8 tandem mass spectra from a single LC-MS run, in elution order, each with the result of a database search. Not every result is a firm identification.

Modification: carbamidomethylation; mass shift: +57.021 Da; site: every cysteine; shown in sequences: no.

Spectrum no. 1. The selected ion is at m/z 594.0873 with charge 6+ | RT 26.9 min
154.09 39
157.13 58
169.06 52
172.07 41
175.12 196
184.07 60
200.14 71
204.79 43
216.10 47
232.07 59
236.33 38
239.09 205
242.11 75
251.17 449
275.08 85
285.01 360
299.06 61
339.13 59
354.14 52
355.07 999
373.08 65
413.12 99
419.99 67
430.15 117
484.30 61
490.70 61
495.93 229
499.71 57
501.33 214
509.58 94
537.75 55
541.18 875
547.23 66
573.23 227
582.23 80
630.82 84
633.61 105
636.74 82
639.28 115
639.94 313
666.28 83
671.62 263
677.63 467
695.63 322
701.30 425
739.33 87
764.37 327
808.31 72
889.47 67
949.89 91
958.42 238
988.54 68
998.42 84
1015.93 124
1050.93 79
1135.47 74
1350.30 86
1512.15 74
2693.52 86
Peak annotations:
175.12 → y1
216.10 → TN internal
232.07 → CA internal
251.17 → y4++
275.08 → NC internal
354.14 → b6-H2O++
413.12 → b3
484.30 → y4-NH3
490.70 → b9-H2O++
499.71 → b9++
501.33 → y4
509.58 → y12+++
541.18 → b4
630.82 → y10++
636.74 → b11++
639.28 → y16+++
677.63 → y17+++
701.30 → y18+++
808.31 → b7-H2O
949.89 → y16-NH3++
958.42 → y16++
998.42 → b9
1015.93 → y17++
Suggested sequence: HCDQPSTATNCAIAN(+0.98)GGCDHECQNNKDGLRR picked at isotope +2 [probable]

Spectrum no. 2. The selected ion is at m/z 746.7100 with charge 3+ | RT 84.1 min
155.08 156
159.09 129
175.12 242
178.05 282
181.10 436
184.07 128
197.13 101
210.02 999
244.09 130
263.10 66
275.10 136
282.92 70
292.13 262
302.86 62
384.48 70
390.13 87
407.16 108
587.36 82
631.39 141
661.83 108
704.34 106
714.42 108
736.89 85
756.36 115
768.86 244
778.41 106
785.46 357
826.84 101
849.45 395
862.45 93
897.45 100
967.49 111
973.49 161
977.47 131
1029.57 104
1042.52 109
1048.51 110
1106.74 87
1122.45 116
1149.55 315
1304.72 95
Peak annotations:
275.10 → b2-NH3
292.13 → b2
390.13 → b3-NH3
407.16 → b3
631.39 → y5
714.42 → y6-CH4SO
778.41 → y6
785.46 → y7-CH4SO
849.45 → y7
973.49 → y16++
Suggested sequence: YQDFLGKEYMIAM(+15.99)QSLRK picked at isotope +1 [probable]

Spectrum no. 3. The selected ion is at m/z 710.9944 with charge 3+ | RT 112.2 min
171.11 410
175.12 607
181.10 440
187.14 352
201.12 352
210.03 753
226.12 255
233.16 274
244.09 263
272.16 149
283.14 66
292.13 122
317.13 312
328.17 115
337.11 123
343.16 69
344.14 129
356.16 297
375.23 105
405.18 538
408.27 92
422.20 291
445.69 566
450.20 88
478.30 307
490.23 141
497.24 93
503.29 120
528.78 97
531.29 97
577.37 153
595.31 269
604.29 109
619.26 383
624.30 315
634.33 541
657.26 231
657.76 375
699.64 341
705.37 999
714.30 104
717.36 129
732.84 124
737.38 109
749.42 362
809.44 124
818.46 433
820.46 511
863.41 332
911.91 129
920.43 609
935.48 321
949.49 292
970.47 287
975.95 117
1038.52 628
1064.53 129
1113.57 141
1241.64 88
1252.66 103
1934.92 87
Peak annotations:
175.12 → y1
292.13 → b2
375.23 → y3
503.29 → y4
634.33 → y5
657.26 → b10++
705.37 → y6
732.84 → y12++
818.46 → y7
911.91 → y15-NH3++
920.43 → y15++
949.49 → y8
975.95 → y16-NH3++
Suggested sequence: YQDFLGKEYMIAMQSLR, carrying a calcium ion in place of two protons (+37.947 Da) at an undetermined site [probable]

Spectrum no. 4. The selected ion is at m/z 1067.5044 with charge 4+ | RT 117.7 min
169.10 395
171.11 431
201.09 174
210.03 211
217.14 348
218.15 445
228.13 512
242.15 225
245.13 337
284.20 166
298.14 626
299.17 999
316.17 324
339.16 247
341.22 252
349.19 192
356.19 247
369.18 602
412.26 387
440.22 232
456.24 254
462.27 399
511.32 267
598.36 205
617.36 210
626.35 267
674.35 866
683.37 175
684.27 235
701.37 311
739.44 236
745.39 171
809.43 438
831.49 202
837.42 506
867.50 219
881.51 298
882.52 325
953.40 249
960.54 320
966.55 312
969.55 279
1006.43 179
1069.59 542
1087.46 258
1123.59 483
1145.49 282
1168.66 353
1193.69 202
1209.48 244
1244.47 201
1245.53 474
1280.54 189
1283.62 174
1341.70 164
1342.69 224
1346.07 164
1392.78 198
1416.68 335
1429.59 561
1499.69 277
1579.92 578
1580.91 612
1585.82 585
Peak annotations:
171.11 → b2
218.15 → y2
284.20 → b3
299.17 → VQA internal
316.17 → LMA internal
341.22 → b4
349.19 → y3
356.19 → QVQ internal
412.26 → GLIQ internal
456.24 → b5
462.27 → y4
598.36 → a7
626.35 → b7
674.35 → y6
739.44 → b8
837.42 → y7
867.50 → b9
1087.46 → y18++
1123.59 → y10
1193.69 → b12
1280.54 → y22++
1283.62 → y11
1392.78 → b14
1499.69 → y13
Suggested sequence: GLIGDGLIQVQVQAP(+15.99)AEAAEDYCTSYTDCSAKYPDLMAK picked at isotope +2 [secure]

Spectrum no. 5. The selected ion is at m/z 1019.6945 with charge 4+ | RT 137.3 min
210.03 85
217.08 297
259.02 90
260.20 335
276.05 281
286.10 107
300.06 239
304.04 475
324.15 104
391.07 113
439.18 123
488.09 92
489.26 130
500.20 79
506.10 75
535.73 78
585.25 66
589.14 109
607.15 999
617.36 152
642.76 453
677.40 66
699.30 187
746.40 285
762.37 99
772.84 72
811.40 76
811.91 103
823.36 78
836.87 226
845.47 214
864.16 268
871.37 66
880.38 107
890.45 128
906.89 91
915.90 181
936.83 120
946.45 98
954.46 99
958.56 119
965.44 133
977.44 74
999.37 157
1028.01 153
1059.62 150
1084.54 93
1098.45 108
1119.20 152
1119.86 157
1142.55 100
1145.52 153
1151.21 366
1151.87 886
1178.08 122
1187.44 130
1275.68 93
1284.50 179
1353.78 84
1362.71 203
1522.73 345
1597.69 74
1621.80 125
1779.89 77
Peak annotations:
260.20 → y2
324.15 → PPE internal
439.18 → PPED internal
489.26 → y4
617.36 → y5
746.40 → y6
811.40 → y14++
845.47 → y7
890.45 → y16++
954.46 → y17++
958.56 → y8
1028.01 → y18++
1059.62 → y9
1084.54 → y19++
1151.21 → y30+++
1275.68 → y11
1362.71 → y12
1522.73 → y13
1621.80 → y14
1779.89 → y16
Suggested sequence: CCSDTPPEDCERDVADLFQSAVCSSETLVEKNDLK picked at isotope +1 [uncertain]; CCSDTPPEDCER(+0.98)DVADLFQSAVCSSETLVEKNDLK [outside chance]

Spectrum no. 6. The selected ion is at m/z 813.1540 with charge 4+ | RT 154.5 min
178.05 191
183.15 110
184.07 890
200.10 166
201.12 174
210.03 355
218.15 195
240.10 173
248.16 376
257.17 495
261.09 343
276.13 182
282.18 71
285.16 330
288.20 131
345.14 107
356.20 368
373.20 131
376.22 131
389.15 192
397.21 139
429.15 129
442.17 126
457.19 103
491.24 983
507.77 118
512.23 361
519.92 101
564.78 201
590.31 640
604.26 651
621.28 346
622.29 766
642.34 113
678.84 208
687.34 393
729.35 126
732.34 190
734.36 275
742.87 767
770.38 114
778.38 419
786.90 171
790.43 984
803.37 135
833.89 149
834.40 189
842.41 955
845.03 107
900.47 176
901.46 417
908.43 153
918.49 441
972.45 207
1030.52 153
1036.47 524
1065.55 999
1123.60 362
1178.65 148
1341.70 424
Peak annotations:
200.10 → QA internal
201.12 → TV internal
248.16 → y2
261.09 → ME internal
276.13 → QF internal
282.18 → PLA internal
376.22 → y3
389.15 → QME internal
457.19 → b4-H2O
491.24 → y4
564.78 → b10++
590.31 → y5
604.26 → b5-H2O
622.29 → b11++
678.84 → b12++
732.34 → b6-H2O
742.87 → b13++
778.38 → b14++
790.43 → y7
833.89 → b15-NH3++
834.40 → b15-NH3++ 13C
842.41 → b15++
900.47 → y8-H2O
901.46 → y8-NH3
918.49 → y8
972.45 → b17++
1036.47 → b18++
1065.55 → y9
1178.65 → y10
Suggested sequence: M(+15.99)QAQFKPLAD(-18.01)DLQAQMEQLFQTVVDQTK [outside chance]; M(+15.99)QAQFKPLADD(-18.01)LQAQMEQLFQTVVDQTK [outside chance]

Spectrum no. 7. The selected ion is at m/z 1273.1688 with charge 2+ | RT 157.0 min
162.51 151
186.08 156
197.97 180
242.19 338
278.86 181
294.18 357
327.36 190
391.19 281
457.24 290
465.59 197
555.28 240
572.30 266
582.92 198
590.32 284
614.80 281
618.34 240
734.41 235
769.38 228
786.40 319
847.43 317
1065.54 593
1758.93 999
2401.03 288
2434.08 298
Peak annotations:
242.19 → LK internal
294.18 → y2
457.24 → y3
555.28 → b5-NH3
572.30 → b5
786.40 → b7
847.43 → y6
1758.93 → y14
Suggested sequence: ESLKNVDPNMVLMLLNYLYFK picked at isotope +1 [probable]

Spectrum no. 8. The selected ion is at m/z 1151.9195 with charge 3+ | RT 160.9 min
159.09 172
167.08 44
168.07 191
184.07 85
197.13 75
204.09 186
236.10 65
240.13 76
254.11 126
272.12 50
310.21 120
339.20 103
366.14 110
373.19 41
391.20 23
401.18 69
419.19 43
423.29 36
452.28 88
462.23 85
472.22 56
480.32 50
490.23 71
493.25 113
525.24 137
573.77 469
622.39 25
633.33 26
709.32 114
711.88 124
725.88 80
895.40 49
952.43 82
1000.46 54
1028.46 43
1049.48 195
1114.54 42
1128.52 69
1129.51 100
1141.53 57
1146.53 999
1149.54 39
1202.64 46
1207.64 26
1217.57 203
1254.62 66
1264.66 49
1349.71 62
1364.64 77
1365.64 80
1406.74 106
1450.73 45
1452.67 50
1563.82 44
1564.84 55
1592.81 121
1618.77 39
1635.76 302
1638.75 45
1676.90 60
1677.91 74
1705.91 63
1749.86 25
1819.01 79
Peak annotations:
159.09 → imm(W)
197.13 → PV internal
240.13 → b2
254.11 → PSS-H2O internal
272.12 → PSS internal
310.21 → PVL internal
339.20 → b3
419.19 → PSSF internal
423.29 → PVLL internal
452.28 → b4
480.32 → PVLLG internal
490.23 → PSSFA internal
493.25 → y4
525.24 → y9++
573.77 → y10++
622.39 → b6
709.32 → y6
895.40 → y7
952.43 → y8
1049.48 → y9
1128.52 → y10-H2O
1129.51 → y10-NH3
1146.53 → y10
1202.64 → b11
1217.57 → y11
1349.71 → b12
1364.64 → y12
1365.64 → y12 13C
1406.74 → b13
1592.81 → b14
1635.76 → y15
1677.91 → a15
1705.91 → b15
1819.01 → b16
Suggested sequence: (+43.01)-VPVLLGVTNHEFGWILPSSFAPPGWSEGFNR [favoured]

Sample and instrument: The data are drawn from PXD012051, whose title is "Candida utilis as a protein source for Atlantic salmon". The sample derives from Salmo salar. Atlantic salmon were fed a fishmeal control diet or diets with soybean meal and/or Candida utilis yeast to study distal intestine responses and plasma proteome changes. Plasma from four fish per diet (fishmeal, soybean meal, soybean meal plus 200 g/kg C. utilis, fishmeal plus 200 g/kg C. utilis) was sampled after 30 days of feeding and analysed by label-free proteomics. Recorded for this sample: material: blood plasma. Proteins were digested with trypsin. Spectra from Q Exactive.